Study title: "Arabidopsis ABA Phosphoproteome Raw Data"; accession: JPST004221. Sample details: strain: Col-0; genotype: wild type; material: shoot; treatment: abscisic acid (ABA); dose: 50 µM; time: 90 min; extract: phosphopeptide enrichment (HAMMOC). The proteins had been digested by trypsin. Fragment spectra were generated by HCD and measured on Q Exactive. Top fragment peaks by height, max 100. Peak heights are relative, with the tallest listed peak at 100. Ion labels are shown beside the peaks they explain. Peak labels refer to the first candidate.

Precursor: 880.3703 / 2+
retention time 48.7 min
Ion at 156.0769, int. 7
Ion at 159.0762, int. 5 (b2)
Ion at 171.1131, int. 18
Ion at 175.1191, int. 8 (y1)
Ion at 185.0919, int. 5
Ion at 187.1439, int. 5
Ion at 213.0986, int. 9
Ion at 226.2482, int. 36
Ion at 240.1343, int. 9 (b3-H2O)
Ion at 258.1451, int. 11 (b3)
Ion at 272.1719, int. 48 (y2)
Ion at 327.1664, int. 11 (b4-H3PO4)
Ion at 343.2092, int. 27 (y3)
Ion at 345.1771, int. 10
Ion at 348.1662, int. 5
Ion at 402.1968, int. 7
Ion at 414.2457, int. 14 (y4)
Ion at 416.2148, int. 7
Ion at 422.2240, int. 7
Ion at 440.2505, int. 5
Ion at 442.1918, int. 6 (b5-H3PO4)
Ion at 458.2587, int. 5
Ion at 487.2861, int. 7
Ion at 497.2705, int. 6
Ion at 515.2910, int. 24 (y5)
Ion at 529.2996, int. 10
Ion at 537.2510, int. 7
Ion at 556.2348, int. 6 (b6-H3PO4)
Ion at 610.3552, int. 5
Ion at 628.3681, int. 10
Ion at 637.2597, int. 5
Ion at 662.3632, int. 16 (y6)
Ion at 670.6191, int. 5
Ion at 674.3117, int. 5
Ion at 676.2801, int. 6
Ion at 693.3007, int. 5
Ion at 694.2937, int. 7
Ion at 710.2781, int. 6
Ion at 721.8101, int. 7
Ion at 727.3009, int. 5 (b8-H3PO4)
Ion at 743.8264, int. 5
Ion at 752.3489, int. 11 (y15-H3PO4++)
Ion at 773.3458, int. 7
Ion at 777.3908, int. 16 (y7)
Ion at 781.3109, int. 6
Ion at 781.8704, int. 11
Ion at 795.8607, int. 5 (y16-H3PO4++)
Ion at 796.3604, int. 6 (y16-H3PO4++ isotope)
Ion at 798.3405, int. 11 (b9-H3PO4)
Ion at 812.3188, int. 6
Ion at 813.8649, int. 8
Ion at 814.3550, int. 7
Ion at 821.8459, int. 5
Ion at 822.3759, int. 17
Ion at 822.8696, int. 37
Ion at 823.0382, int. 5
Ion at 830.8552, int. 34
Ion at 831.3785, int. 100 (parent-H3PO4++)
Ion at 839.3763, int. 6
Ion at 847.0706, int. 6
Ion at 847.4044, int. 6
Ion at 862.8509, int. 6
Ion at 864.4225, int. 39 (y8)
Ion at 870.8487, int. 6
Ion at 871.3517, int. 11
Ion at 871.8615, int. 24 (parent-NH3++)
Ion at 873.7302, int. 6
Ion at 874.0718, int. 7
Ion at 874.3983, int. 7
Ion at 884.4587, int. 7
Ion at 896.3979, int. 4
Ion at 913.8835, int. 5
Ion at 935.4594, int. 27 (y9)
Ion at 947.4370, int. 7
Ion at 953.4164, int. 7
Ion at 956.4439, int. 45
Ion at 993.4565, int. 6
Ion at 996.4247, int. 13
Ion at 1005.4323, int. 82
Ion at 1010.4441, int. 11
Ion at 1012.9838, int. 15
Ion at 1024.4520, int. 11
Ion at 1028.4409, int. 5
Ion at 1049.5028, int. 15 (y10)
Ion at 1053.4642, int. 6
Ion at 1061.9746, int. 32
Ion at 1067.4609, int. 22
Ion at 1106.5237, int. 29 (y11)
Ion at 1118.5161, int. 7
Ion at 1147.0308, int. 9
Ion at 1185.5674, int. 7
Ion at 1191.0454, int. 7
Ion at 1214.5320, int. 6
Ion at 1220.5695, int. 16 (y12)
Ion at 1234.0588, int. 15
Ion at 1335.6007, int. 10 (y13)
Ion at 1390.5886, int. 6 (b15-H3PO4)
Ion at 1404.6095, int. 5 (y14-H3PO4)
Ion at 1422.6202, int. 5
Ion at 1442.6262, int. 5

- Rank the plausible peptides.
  {"ASVS(ph)DNGNASDFTAAPR": 0.95}